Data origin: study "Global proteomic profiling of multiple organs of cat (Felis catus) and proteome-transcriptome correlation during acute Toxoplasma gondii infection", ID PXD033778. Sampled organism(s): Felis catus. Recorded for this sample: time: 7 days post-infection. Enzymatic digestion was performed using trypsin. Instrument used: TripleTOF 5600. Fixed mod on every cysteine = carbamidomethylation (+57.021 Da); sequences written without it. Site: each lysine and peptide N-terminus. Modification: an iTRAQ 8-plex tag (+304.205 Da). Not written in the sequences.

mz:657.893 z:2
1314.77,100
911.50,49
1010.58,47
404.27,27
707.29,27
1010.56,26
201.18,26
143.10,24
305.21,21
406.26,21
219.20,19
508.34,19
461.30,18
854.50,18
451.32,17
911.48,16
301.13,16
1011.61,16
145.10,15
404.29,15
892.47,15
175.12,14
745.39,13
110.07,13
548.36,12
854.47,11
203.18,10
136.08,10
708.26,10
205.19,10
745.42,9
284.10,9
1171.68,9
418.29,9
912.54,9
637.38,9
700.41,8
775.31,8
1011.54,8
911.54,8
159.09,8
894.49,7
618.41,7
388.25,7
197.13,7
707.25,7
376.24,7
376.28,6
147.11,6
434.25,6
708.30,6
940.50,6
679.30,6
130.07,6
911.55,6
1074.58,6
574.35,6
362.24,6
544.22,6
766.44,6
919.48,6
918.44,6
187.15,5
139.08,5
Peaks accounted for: 175.12 (y1 +R), 700.41 (y6), 854.50 (y8 +PG), 911.50 (y9 +G), 461.30 (b2 +VG), 894.49 (y9-17), 376.28 (a1), 305.21 (tag ion)
ID: VGPGPALMLR
Confidence: 90%
Calculated mass: 1313.7796 Da; Explained intensity: 16%; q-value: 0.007; Source protein: phosphoribosylformylglycinamidine synthase (PFAS, A0ABI8AJN8); Measured neutral mass: 1313.771 Da